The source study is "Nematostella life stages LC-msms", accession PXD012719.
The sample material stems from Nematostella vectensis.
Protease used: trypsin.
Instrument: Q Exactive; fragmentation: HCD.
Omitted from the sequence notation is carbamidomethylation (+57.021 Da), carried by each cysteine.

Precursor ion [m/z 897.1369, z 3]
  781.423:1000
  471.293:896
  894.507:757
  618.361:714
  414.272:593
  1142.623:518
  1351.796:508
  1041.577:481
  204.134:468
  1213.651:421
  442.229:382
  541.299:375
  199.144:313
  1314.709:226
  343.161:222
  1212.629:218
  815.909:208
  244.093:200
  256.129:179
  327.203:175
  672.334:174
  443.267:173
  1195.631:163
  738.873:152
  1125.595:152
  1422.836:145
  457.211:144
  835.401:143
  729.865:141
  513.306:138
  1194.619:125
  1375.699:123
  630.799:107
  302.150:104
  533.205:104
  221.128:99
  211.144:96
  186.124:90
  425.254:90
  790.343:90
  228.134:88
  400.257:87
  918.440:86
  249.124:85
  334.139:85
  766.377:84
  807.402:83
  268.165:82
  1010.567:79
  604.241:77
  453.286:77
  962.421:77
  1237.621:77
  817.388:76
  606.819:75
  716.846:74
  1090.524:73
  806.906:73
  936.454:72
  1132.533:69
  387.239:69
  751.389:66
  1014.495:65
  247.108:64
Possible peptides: {"VVQDVKPLMDSYTATFLYFGPLGK": "very high, 99%"}
Precursor mass error: +0.6 ppm
Backbone bonds with an ion: 17 of 23
Protein's organism: Nematostella vectensis
Order not fixed by the main ion series: K6-M9, P21-L22, G23-K24
Peak annotations: 186.124 -> y2-H2O; 199.144 -> b2; 204.134 -> y2; 211.144 -> int PL; 221.128 -> int TF-CO; 228.134 -> int VQ; 244.093 -> int QD; 249.124 -> int TF; 268.165 -> int GPL; 302.150 -> int FGP; 327.203 -> b3; 343.161 -> int VQD; 414.272 -> y4; 442.229 -> b4; 457.211 -> int PLMD; 471.293 -> y5; 513.306 -> a5; 541.299 -> b5; 606.819 -> b11++; 618.361 -> y6; 729.865 -> b13-H2O++; 738.873 -> b13++; 781.423 -> y7; 815.909 -> b15-H2O++; 894.507 -> y8; 1010.567 -> b9; 1041.577 -> y9; 1125.595 -> b10; 1142.623 -> y10; 1194.619 -> b11-H2O; 1195.631 -> b11-H2O M+1; 1212.629 -> b11; 1213.651 -> y11; 1237.621 -> y22-NH3++; 1314.709 -> y12; 1375.699 -> b12